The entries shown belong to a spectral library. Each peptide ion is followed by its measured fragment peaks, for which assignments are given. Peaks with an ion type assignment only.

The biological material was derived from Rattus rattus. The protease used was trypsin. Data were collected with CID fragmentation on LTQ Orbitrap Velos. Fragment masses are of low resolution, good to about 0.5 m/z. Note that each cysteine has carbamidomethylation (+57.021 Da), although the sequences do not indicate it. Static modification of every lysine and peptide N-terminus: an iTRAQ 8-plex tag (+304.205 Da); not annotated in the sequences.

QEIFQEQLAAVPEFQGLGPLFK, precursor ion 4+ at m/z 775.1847
433.3 10 b1
451.3 26 y1
452.4 8 y1 M+1
518.5 15 y7^2+
580.5 11 y2-18
598.5 20 y2
661.0 100 b8^2+
675.5 21 b3
696.6 92 b9^2+
711.5 10 y3
781.4 73 b11^2+
808.6 57 y4
809.7 19 y4 M+1
818.7 63 y12^2+
822.6 12 b4
854.2 37 y13^2+
865.7 81 y5
866.8 16 y5 M+1
889.7 51 y14^2+
950.6 13 b5
1010.5 16 y16^2+
1035.9 19 y7
1189.7 8 b7-18
1207.9 11 b7
1561.9 9 b11
Probability correct: 99%

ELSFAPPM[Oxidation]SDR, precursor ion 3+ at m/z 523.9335
359.9 86 y6^2+
391.4 9 b4^2+
395.4 13 y7^2+
417.9 3 b5-18^2+
426.9 48 b5^2+
434.3 3 b1
468.7 4 y8^2+
547.4 6 b2
548.4 3 b2 M+1
616.4 16 b3-18
617.5 3 b3-18 M+1
621.3 9 y5
622.3 2 y5 M+1
634.4 12 b3
635.4 3 b3 M+1
718.4 100 y6
719.4 28 y6 M+1
763.5 3 b4-18
764.5 1 b4-18 M+1
781.5 28 b4
782.6 8 b4 M+1
789.5 8 y7
790.5 3 y7 M+1
834.5 3 b5-18
852.6 39 b5
853.6 13 b5 M+1
Probability correct: 99%

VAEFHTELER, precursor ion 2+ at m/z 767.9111
304.3 8 y2
376.4 13 a1
404.4 53 b1
417.3 13 y3
475.3 17 b2
604.4 30 b3
647.5 19 y5
723.5 10 a4
784.5 20 y6
785.5 7 y6 M+1
888.7 12 b5
931.6 36 y7
932.6 14 y7 M+1
989.7 9 b6
1060.6 26 y8
1061.7 10 y8 M+1
1100.7 9 b7-18
1118.6 11 b7
1131.6 100 y9
1132.6 49 y9 M+1
1360.7 10 b9
1361.7 9 b9 M+1
Probability correct: 99%

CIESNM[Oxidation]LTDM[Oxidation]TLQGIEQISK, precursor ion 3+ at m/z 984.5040
451.3 44 y1
452.5 9 y1 M+1
465.3 10 b1
538.3 75 y2
539.4 14 y2 M+1
578.4 18 b2
651.5 25 y3
652.6 8 y3 M+1
707.4 28 b3
708.4 8 b3 M+1
762.6 10 y4-17
779.7 22 y4
780.6 8 y4 M+1
794.6 6 b4
807.9 6 b11-18^2+
864.4 7 b12-18^2+
890.6 15 y5-18
908.7 100 y5
909.6 38 y5 M+1
1021.7 10 y6
1055.6 14 b6
1056.6 7 b6 M+1
1078.7 73 y7
1168.7 28 b7
1169.6 23 b7 M+1
1189.8 13 y8-17
1190.7 11 y8-17 M+1
1206.8 16 y8
1207.9 59 b18^2+
1242.4 6 b19-18^2+
1251.4 14 b19^2+
1269.7 26 b8
1270.7 16 b8 M+1
1366.5 6 b9-18
1367.6 20 b9-17
1368.5 14 b9-17 M+1
1384.7 8 b9
1531.9 6 b10
1745.9 9 b12
1746.9 9 b12 M+1
Probability correct: 99%

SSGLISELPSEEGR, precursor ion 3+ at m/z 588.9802
337.9 16 y6^2+
361.3 2 y3
381.9 10 b5^2+
394.5 7 y7^2+
425.5 4 b6^2+
480.9 30 b7-18^2+
490.0 18 b7^2+
502.5 4 y9^2+
536.4 2 b3
537.5 3 b8-18^2+
546.5 41 b8^2+
559.1 3 y10^2+
649.5 10 b4
650.4 2 b4 M+1
656.4 3 y6-18
657.4 1 y6-18 M+1
674.4 100 y6
675.4 25 y6 M+1
762.5 13 b5
763.6 3 b5 M+1
787.5 17 y7
788.5 5 y7 M+1
831.6 2 b6-18
916.6 3 y8
917.5 1 y8 M+1
978.6 28 b7
979.6 10 b7 M+1
1003.5 4 y9
1004.6 1 y9 M+1
1091.7 9 b8
1092.7 4 b8 M+1
Probability correct: 99%